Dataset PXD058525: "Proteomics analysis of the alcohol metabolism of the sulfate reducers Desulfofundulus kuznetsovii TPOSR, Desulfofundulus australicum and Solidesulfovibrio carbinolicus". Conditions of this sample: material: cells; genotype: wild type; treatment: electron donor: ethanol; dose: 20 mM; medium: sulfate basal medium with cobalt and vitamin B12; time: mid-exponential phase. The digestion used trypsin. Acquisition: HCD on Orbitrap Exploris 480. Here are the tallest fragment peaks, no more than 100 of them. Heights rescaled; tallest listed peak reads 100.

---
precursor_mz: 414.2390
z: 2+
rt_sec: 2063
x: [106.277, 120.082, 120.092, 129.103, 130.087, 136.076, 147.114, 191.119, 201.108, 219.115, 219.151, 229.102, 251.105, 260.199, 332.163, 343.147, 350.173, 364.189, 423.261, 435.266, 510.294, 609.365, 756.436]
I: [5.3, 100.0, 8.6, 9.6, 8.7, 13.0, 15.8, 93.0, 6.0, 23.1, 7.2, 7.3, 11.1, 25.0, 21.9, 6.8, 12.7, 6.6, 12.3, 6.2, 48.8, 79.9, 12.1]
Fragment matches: 120.082 immonium F, 191.119 a2, 609.365 y5, 510.294 y4, 260.199 y2, 219.115 b2, 332.163 int VSY-H2O, 147.114 y1, 136.076 immonium Y, 350.173 int VSY, 423.261 y3, 756.436 y6, 251.105 int SY, 129.103 y1-H2O, 130.087 y1-NH3, 364.189 int SYL
What it could be:
1) AFVSYLK	99%
Modifications: none
Formula: C41H62N8O10
Theoretical neutral mass: 826.4589 Da
Mass error: +5.5 ppm
Matched intensity: 91%
Backbone bonds with an ion: 6 of 6
Protein: Uncharacterized protein (C3Y92_17685, A0A4P6HQB5)
Location: 12-18
Cleavage: one end was not made by the enzyme
Residues whose order the peaks leave open: none